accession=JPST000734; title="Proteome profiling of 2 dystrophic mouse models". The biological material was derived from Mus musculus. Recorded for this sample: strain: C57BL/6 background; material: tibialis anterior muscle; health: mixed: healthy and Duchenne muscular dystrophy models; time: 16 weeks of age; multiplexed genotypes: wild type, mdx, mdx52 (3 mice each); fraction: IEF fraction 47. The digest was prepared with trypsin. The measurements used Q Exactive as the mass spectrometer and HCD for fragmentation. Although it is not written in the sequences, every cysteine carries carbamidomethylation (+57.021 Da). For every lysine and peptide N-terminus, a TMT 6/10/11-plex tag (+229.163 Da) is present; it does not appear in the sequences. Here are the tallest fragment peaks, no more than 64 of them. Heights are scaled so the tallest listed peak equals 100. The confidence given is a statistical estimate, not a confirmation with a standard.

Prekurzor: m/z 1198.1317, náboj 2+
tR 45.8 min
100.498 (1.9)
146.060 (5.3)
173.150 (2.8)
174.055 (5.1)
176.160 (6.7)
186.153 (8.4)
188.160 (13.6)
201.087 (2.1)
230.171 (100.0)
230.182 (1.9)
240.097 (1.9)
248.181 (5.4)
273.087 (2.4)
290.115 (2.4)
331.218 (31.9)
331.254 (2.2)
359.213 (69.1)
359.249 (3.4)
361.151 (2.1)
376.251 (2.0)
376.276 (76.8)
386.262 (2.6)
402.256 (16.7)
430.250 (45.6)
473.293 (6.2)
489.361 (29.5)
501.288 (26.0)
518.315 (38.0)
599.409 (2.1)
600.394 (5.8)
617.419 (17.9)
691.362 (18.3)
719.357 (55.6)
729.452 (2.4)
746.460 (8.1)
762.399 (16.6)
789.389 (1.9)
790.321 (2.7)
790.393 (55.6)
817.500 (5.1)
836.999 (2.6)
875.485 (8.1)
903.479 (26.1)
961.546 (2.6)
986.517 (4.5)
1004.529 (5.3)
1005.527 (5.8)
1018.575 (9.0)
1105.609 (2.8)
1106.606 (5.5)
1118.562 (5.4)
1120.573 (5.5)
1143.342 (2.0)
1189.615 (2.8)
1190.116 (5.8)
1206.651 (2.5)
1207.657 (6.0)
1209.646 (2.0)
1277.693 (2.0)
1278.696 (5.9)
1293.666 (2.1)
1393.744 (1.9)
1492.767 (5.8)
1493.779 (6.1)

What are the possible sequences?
{"EAAW[Dioxidation]AITNATSGGSAEQIK": 0.90}

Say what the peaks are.
cleaved tag 230.171
y1 376.276
b1 359.213
b4 719.357
b5 790.393
b2 430.250
a1 331.218
y2 489.361
b6 903.479
b3 501.288
a4 691.362
y3 617.419
a2 402.256
a5 762.399
y8 1018.575
a6 875.485
y4 746.460
a3 473.293
b7 iso1 1005.527
y3-17 600.394
b8 1118.562
b7 1004.529
y5 817.500
b7-18 986.517
y1-17 359.249
y9 1105.609
b9 1189.615
y7 961.546
y10 1206.651
int AW[Dioxidation] 290.115
y3-18 599.409
int AE 201.087
int AAW[Dioxidation] 361.151
y11 1277.693

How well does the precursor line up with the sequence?
The computed m/z is 1198.1289; the error is therefore +2.3 ppm.

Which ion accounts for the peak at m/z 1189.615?
m/z 1189.615 is b9: the first 9 residues (EAAWAITNA), charge 1+.